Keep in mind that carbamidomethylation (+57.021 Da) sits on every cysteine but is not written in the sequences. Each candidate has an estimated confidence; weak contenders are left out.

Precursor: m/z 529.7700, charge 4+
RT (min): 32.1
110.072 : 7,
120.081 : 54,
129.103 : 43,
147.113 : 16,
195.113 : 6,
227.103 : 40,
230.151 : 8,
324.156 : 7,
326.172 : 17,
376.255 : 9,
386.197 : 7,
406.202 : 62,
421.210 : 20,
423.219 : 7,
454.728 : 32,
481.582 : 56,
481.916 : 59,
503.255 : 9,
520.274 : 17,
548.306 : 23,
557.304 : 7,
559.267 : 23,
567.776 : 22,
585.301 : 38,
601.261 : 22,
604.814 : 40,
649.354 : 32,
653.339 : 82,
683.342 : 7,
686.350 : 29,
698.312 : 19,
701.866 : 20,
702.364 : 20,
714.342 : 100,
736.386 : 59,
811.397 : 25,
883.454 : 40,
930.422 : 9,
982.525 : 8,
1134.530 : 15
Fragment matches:
imm F 120.081
y1-H2O+ 129.103
y1+ 147.113
internal PP 195.113
internal EP 227.103
internal TK 230.151
internal EPP 324.156
internal PEV 326.172
y3+ 376.255
b7++ 406.202
internal EPPP 421.210
b8++ 454.728
b9++ 503.255
internal PPPEV 520.274
y5+ 548.306
a5+ 557.304
b10-NH3++ 559.267
b10++ 567.776
b5+ 585.301
y11++ 604.814
y6+ 649.354
y12++ 653.339
a6+ 686.350
y13++ 701.866
y13++ isotope 702.364
b6+ 714.342
y7+ 736.386
b7+ 811.397
y8+ 883.454
y9+ 982.525
Top candidate: IERGEEPPPEVFSTGDTKK
Chance of being right: 99%
Modified residues: none
Elemental formula: C92H146N24O33
Bond coverage: 12 of 18
Stretches of unproven order: I1-E5, G15-D16, T17-K18

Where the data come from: This sample is of Homo sapiens origin. Digestion: trypsin. Fragmentation by HCD.